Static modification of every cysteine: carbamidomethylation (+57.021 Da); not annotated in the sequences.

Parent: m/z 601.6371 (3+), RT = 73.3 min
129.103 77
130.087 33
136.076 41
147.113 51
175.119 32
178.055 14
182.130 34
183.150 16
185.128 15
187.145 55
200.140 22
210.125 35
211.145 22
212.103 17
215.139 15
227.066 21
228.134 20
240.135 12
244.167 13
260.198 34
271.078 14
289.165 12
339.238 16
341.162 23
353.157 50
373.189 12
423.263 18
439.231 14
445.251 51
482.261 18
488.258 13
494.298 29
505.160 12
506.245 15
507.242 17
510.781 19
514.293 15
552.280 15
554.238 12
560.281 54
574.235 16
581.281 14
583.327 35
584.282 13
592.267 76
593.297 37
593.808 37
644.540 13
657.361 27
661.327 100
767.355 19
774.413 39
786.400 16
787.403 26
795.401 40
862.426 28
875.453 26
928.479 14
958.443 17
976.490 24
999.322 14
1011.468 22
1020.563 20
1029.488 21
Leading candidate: LVHM[Oxidation]LCSATLTDGVNR, probability 90%
PTMs: oxidation on M4
Elemental formula: C74H127N23O25S2
Calculated monoisotopic mass: 1801.8815 Da
Matched intensity: 23%
Backbone bonds with an ion: 7 of 15
Source protein: ATP-dependent RNA helicase DBP7 (DBP7, P36120)
Taxon: Saccharomyces cerevisiae
Identified fragments:
129.103 77 unknown
130.087 33 unknown
136.076 41 unknown
147.113 51 unknown
175.119 32 y1
178.055 14 unknown
182.130 34 unknown
183.150 16 unknown
185.128 15 unknown
187.145 55 unknown
200.140 22 unknown
210.125 35 unknown
211.145 22 unknown
212.103 17 unknown
215.139 15 unknown
227.066 21 unknown
228.134 20 unknown
240.135 12 unknown
244.167 13 unknown
260.198 34 unknown
271.078 14 unknown
289.165 12 y2
339.238 16 unknown
341.162 23 unknown
353.157 50 unknown
373.189 12 unknown
423.263 18 unknown
439.231 14 unknown
445.251 51 y4
482.261 18 unknown
488.258 13 unknown
494.298 29 unknown
505.160 12 unknown
506.245 15 b9-H2O++
507.242 17 unknown
510.781 19 unknown
514.293 15 unknown
552.280 15 unknown
554.238 12 unknown
560.281 54 y5
574.235 16 unknown
581.281 14 unknown
583.327 35 unknown
584.282 13 unknown
592.267 76 unknown
593.297 37 unknown
593.808 37 unknown
644.540 13 unknown
657.361 27 unknown
661.327 100 y6
767.355 19 unknown
774.413 39 y7
786.400 16 unknown
787.403 26 unknown
795.401 40 unknown
862.426 28 unknown
875.453 26 y8
928.479 14 y9-H2O
958.443 17 unknown
976.490 24 unknown
999.322 14 unknown
1011.468 22 b9-H2O
1020.563 20 unknown
1029.488 21 b9

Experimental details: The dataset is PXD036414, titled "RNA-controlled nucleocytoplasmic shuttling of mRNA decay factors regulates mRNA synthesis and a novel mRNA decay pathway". In terms of species, the sample is from Saccharomyces cerevisiae. The study asks how nucleocytoplasmic shuttling of the yeast mRNA decay factor Xrn1, imported by the karyopherin Kap120 through two nuclear localization sequences, controls mRNA synthesis and decay. Proteomics runs profile the interactome of FLAG-tagged Xrn1 purified from yeast. Experimental condition: treatment: anti-FLAG pull-down (bait Xrn1-FLAG); extract: SDS-PAGE in-gel tryptic digest. Digestion was done with trypsin. Which instrument and fragmentation? Q Exactive and HCD.